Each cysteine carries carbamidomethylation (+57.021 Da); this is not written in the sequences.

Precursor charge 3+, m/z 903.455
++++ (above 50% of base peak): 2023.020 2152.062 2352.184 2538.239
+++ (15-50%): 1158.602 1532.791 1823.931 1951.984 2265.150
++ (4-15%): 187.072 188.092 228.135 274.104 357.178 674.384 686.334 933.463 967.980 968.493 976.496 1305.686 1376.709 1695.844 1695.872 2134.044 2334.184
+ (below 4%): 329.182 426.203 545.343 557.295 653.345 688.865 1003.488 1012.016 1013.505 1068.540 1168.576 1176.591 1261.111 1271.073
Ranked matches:
* AVGESLEAQQYGVAFPKGSDELREK [99%]
Modifications: none
Share of listed intensity explained: 96%
Bond coverage: 16 of 24
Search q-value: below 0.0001
Precursor neutral mass: 2707.343 Da
Residues the ladder does not order: A1-V2, G12-V13, P16-K17, G18-D20, L22-K25
Interpreted peaks: 187.072 -> GE internal, 228.135 -> b3, 274.104 -> GES internal, 329.182 -> y5-17^2, 357.178 -> b4, 426.203 -> b5-18, 545.343 -> y4, 557.295 -> b6, 653.345 -> y11^2, 674.384 -> y5, 686.334 -> b7, 688.865 -> y12^2, 933.463 -> y8, 967.980 -> y17-17^2, 976.496 -> y17^2, 1003.488 -> y18-17^2, 1012.016 -> y18^2, 1013.505 -> b10, 1158.602 -> y10, 1176.591 -> y21^2, 1261.111 -> y23-17^2, 1305.686 -> y11, 1376.709 -> y12, 1532.791 -> y14, 1695.872 -> y15, 1823.931 -> y16, 1951.984 -> y17, 2023.020 -> y18, 2134.044 -> y19-18, 2152.062 -> y19, 2265.150 -> y20, 2334.184 -> y21-18, 2352.184 -> y21, 2538.239 -> y23

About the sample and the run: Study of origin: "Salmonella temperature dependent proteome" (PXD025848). Species sampled: Salmonella enterica subsp. enterica serovar Typhimurium str. 14028S. Enzyme used for proteolysis: trypsin. Measured on Q Exactive.